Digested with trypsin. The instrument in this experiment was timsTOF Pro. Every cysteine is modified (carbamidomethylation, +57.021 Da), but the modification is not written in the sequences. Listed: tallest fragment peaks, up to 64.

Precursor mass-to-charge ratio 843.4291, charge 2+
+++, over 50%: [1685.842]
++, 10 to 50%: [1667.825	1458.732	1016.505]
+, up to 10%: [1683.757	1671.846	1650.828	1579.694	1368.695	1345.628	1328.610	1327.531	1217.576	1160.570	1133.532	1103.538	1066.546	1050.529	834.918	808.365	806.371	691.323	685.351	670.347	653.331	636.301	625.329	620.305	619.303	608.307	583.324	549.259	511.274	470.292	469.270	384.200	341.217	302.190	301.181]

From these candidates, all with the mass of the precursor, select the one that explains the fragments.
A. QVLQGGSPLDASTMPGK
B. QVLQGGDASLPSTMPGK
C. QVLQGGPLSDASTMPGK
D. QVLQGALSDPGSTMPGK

Pick A, QVLQGGSPLDASTMPGK. Matching b and y ions: 13 for A, 10 for B, 11 for C and 8 for D.

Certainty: 99%
Assigned peaks: 341.217 = b3 | 469.270 = b4 | 583.324 = b6 | 620.305 = y6 | 653.331 = b7-NH3 | 670.347 = b7 | 806.371 = y8 | 834.918 = prec-NH3^2 | 1016.505 = y10 | 1066.546 = b11 | 1103.538 = y11 | 1160.570 = y12 | 1217.576 = y13 | 1328.610 = y14-NH3 | 1345.628 = y14 | 1458.732 = y15 | 1685.842 = prec